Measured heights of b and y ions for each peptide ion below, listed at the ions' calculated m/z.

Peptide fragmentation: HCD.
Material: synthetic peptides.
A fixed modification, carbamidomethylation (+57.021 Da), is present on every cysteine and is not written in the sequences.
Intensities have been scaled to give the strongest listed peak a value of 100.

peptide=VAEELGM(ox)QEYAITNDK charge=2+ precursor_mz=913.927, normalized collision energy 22
147.113:6 = y1, 171.113:10 = b2, 262.140:14 = y2,
300.155:13 = b3, 376.183:19 = y3, 429.198:29 = b4,
477.230:100 = y4, 542.282:33 = b5, 590.314:27 = y5,
599.304:9 = b6, 643.290:1 = y11^2, 661.352:27 = y6,
699.832:10 = y12^2, 746.339:11 = b7, 764.353:10 = y13^2,
824.415:19 = y7, 828.875:19 = y14^2, 864.393:6 = y15^2,
874.398:9 = b8, 953.457:13 = y8, 1003.440:12 = b9,
1081.516:14 = y9, 1166.503:15 = b10, 1228.551:10 = y10,
1237.541:16 = b11, 1285.573:62 = y11, 1350.625:36 = b12,
1398.657:16 = y12, 1451.672:4 = b13, 1527.700:4 = y13,
1565.715:2 = b14, 1656.742:2 = y14, 1680.742:2 = b15

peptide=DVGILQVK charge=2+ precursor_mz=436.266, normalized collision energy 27
147.113:3 = y1, 215.103:30 = b2, 246.181:7 = y2,
272.124:14 = b3, 374.240:6 = y3, 385.208:1 = b4,
487.324:26 = y4, 600.408:6 = y5, 657.429:100 = y6

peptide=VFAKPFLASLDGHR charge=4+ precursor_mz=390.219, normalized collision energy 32
156.593:7 = y2^2, 175.119:41 = y1, 185.103:13 = y3^2,
242.617:5 = y4^2, 247.144:6 = b2, 299.159:7 = y5^2,
312.178:6 = y2, 318.181:1 = b3, 342.675:8 = y6^2,
369.199:100 = y3, 371.533:1 = y10^3, 378.193:4 = y7^2,
434.735:1 = y8^2, 484.226:78 = y4, 508.270:1 = y9^2,
556.796:7 = y10^2, 597.310:28 = y5, 684.342:50 = y6,
690.397:1 = b6, 755.379:39 = y7, 868.464:19 = y8,
1015.532:7 = y9, 1112.585:3 = y10